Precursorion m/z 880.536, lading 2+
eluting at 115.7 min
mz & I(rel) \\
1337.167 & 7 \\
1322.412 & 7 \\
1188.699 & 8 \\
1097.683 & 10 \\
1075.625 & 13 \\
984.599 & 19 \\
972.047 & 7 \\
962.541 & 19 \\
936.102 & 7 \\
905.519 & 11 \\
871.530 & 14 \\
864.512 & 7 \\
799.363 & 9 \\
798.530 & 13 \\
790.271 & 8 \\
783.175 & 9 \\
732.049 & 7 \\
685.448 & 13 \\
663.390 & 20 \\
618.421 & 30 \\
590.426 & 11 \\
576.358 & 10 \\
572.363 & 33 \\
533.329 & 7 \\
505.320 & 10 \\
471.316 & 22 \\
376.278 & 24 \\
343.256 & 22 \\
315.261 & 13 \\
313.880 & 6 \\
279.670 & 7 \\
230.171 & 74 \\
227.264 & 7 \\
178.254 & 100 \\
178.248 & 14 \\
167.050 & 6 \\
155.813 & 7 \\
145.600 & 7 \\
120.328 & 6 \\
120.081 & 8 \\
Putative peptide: [+229.1629]-LQTLLGEISAEK[+229.1629]
Assignment confidence: secure
Competing matches: none in contention
Modifications: a TMT 6/10/11-plex tag on the N-terminus and a TMT 6/10/11-plex tag on K12
Intensity explained: 54%
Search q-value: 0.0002
From protein: DNA-3-methyladenine glycosylase II (Dhaf_3244, B8G1L0)
Location: 64-75
Observed mass: 1759.057 Da
Order not shown by the fragments: none
Fragment ions:
- 230.171: whole tag
- 315.261: a1
- 343.256: b1
- 376.278: y1
- 471.316: b2
- 505.320: y2
- 572.363: b3
- 576.358: y3
- 663.390: y4
- 685.448: b4
- 798.530: b5
- 871.530: prec-H2O++
- 905.519: y6
- 962.541: y7
- 984.599: b7
- 1075.625: y8
- 1097.683: b8

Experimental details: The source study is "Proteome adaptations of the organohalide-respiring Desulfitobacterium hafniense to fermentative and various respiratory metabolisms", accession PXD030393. The sample was sourced from Desulfitobacterium hafniense DCB-2. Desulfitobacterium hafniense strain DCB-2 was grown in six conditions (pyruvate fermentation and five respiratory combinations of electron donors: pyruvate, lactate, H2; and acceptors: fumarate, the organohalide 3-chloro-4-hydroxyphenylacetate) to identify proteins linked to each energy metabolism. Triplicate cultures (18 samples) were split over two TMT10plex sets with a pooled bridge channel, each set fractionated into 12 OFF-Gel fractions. Sample details: strain: DCB-2; material: cells; extract: OFF-Gel peptide fraction; fraction: 02. Digestion: trypsin. Instrument = Orbitrap Fusion Lumos; fragmentation = HCD.